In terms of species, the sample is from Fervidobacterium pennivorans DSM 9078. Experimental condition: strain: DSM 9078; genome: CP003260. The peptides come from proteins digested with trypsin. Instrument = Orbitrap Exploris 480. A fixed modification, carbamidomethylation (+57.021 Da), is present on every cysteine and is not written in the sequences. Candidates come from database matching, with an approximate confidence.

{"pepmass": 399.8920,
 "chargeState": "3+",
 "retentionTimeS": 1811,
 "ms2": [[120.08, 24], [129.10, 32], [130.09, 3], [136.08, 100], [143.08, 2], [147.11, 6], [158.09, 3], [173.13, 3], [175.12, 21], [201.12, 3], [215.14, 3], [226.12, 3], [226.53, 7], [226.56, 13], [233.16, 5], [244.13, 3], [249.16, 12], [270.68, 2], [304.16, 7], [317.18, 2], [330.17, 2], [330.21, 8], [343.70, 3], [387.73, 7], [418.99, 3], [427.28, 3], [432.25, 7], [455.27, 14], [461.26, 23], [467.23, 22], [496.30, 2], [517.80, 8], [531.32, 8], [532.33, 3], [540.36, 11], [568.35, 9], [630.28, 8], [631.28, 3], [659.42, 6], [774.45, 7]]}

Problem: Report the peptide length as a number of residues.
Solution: A total of 9 residues.

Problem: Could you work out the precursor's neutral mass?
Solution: Neutral mass = 3 × (m/z − 1.00728) = 1196.654 Da.

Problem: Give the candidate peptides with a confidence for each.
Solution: YLFDKVKER [almost certain]

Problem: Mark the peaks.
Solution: {"120.08": "F immonium", "136.08": "Y immonium", "158.09": "y1-NH3", "175.12": "y1", "244.13": "internal DK", "249.16": "a2", "304.16": "y2", "330.21": "y5^2", "387.73": "y6^2", "432.25": "y3", "461.26": "y7^2", "517.80": "y8^2", "531.32": "y4", "659.42": "y5", "774.45": "y6"}

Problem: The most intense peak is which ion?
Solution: What appears at m/z 136.08 is Y immonium, namely the immonium ion of tyrosine.

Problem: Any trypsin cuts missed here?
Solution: 2 in total, after K5 and K7.

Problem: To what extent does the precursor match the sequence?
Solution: Against the calculated m/z of 399.8924, the error is -1.0 ppm.